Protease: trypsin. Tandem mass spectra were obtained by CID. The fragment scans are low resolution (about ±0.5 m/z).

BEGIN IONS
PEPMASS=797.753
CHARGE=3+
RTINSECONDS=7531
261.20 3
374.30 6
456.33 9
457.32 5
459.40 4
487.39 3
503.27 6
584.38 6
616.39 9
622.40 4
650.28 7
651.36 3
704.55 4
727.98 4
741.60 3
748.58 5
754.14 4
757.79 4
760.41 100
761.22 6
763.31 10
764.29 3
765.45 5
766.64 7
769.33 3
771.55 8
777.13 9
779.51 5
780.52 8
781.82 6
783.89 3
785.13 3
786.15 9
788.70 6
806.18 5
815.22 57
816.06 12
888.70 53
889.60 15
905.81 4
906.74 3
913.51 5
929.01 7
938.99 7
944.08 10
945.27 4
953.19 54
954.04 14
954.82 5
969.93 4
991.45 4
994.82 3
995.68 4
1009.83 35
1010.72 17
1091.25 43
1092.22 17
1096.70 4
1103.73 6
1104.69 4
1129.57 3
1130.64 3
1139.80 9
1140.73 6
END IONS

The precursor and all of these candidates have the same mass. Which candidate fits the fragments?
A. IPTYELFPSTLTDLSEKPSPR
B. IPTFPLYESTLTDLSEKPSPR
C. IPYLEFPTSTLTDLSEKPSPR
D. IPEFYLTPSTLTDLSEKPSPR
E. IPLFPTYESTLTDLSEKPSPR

IPYLEFPTSTLTDLSEKPSPR, listed as C.

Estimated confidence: 0.99
Matched peaks: y4 456.33 | y5 +K 584.38 | y8 +LSE 913.51 | y10 +TD 1129.57 | y14++ 766.64 | y15++ +P 815.22 | y16++ +F 888.70 | y17++ +E 953.19 | y18++ +L 1009.83 | y19++ +Y 1091.25 | y20++ +P 1139.80 | y20+++ 760.41 | b3 +IPY 374.30 | b4 +L 487.39 | b5 +E 616.39 | b6 +F 763.31 | y17-H2O++ 944.08 | b6 13C 764.29